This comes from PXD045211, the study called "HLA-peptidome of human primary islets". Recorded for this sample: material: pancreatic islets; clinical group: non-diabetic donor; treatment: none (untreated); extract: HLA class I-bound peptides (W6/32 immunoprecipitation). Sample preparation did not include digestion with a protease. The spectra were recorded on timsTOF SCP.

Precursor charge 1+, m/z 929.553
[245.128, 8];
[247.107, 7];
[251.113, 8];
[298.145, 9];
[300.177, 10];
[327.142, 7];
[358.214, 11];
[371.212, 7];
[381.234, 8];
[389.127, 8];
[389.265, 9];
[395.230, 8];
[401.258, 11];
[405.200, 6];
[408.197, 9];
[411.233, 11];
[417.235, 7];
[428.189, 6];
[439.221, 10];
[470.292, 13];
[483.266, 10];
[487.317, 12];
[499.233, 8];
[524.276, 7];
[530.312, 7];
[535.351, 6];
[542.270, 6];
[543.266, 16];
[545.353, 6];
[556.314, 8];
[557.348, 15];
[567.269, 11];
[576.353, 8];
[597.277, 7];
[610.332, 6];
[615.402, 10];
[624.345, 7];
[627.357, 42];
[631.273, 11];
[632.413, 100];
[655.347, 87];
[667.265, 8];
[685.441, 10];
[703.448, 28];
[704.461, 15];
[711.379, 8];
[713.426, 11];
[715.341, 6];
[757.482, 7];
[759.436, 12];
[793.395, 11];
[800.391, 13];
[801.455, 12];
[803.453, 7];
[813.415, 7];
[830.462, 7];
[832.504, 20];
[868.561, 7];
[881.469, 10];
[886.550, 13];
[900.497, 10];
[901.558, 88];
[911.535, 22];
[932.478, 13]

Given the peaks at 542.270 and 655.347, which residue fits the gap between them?
Difference 113.077, in line with leucine or isoleucine (L/I) (residue mass 113.084).

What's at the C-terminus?
Lysine, i.e. K.

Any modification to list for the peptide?
No, there is none to report.

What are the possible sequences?
PEAPFLKK - 99%

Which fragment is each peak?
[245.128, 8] none;
[247.107, 7] none;
[251.113, 8] none;
[298.145, 9] b3;
[300.177, 10] none;
[327.142, 7] none;
[358.214, 11] internal PFL;
[371.212, 7] none;
[381.234, 8] none;
[389.127, 8] none;
[389.265, 9] none;
[395.230, 8] none;
[401.258, 11] none;
[405.200, 6] none;
[408.197, 9] none;
[411.233, 11] none;
[417.235, 7] none;
[428.189, 6] none;
[439.221, 10] none;
[470.292, 13] none;
[483.266, 10] none;
[487.317, 12] none;
[499.233, 8] none;
[524.276, 7] none;
[530.312, 7] none;
[535.351, 6] y4;
[542.270, 6] b5;
[543.266, 16] none;
[545.353, 6] none;
[556.314, 8] none;
[557.348, 15] none;
[567.269, 11] none;
[576.353, 8] none;
[597.277, 7] none;
[610.332, 6] none;
[615.402, 10] y5-NH3;
[624.345, 7] none;
[627.357, 42] a6;
[631.273, 11] none;
[632.413, 100] y5;
[655.347, 87] b6;
[667.265, 8] none;
[685.441, 10] none;
[703.448, 28] y6;
[704.461, 15] y6 isotope;
[711.379, 8] none;
[713.426, 11] none;
[715.341, 6] none;
[757.482, 7] none;
[759.436, 12] none;
[793.395, 11] none;
[800.391, 13] none;
[801.455, 12] none;
[803.453, 7] none;
[813.415, 7] none;
[830.462, 7] none;
[832.504, 20] y7;
[868.561, 7] none;
[881.469, 10] none;
[886.550, 13] none;
[900.497, 10] none;
[901.558, 88] none;
[911.535, 22] parent-H2O;
[932.478, 13] none

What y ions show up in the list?
y4, y5, y6 and y7.